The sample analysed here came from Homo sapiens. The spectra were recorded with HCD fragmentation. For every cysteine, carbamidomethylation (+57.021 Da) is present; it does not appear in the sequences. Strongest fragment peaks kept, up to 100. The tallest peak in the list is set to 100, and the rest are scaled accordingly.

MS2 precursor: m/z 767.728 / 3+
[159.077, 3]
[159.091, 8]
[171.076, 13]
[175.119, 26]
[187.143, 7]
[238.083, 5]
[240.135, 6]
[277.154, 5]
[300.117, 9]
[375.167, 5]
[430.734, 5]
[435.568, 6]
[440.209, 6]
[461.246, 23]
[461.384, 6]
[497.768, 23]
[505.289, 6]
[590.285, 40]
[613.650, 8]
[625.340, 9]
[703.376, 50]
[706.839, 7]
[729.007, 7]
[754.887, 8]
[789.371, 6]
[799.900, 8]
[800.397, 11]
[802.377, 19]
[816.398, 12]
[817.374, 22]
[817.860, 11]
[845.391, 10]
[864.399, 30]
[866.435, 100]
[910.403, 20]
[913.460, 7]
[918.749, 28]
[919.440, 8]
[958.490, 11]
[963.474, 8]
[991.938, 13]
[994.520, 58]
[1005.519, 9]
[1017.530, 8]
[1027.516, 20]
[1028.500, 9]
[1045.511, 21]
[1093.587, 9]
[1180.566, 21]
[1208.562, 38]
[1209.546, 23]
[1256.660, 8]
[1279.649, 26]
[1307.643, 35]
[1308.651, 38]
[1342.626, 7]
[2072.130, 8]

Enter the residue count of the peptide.
The peptide has 20 residues.

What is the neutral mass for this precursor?
It comes to 2300.162 Da, via (m/z − 1.00728) × 3.

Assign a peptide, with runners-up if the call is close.
1) YGRYYIAASYVKYLESAGAR 99%

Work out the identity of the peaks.
159.077 AS internal, 175.119 y1, 277.154 YI internal, 461.246 y5, 497.768 y9²⁺, 590.285 y6, 703.376 y7, 799.900 b13²⁺, 800.397 b13²⁺ iso1, 816.398 b6, 866.435 y8, 958.490 b8, 994.520 y9, 1027.516 b9-H2O, 1028.500 b18²⁺, 1045.511 b9, 1093.587 y10, 1208.562 b10, 1256.660 y11, 1279.649 a11, 1307.643 b11, 1308.651 b11 iso1